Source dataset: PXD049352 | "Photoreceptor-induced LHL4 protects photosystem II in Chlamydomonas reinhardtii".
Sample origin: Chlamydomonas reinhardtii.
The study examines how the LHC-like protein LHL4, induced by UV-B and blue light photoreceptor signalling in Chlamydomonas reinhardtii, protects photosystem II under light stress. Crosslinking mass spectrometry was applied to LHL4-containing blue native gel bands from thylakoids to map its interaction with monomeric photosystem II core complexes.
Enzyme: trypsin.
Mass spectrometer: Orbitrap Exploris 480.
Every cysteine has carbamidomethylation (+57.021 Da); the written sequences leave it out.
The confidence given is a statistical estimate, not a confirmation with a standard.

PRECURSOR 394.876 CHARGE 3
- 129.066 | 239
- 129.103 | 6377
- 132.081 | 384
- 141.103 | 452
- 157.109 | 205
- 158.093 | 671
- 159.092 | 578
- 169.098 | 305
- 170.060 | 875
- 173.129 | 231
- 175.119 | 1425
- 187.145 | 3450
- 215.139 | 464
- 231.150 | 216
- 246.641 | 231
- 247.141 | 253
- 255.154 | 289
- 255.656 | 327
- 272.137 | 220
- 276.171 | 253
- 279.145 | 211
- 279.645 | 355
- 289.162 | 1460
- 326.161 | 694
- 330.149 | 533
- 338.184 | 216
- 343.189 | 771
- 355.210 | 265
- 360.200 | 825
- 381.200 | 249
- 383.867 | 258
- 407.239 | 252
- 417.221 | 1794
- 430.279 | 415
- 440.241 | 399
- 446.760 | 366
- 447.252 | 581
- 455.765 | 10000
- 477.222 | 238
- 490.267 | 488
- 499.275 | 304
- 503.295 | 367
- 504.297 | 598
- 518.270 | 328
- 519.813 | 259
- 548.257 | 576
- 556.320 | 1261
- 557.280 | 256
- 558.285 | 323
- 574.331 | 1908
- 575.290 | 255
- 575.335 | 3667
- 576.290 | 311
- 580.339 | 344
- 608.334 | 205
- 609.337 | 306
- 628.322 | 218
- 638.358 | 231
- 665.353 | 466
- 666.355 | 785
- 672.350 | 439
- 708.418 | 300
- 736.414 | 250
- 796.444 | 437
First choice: WRPPAGTGAGGR, very strong
Mods: none; Intensity explained: 22%; Cleavages seen: 8 of 11; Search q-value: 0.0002; Protein match: hexokinase (CHLRE_02g117500v5, A8JGU7); Neutral mass: 1181.606 Da; Order not shown by the fragments: W1-R2, P4-A5
Labelled peaks: 175.119 -> y1, 289.162 -> y3, 360.200 -> y4, 417.221 -> y5, 518.270 -> y6, 575.290 -> y7, 343.189 -> b2, 440.241 -> b3, 608.334 -> b5, 665.353 -> b6, 157.109 -> y1-18, 158.093 -> y1-17, 272.137 -> y3-17, 557.280 -> y7-18, 279.145 -> y7-18^2, 628.322 -> y8-18, 326.161 -> b2-17, 580.339 -> a5, 159.092 -> imm. W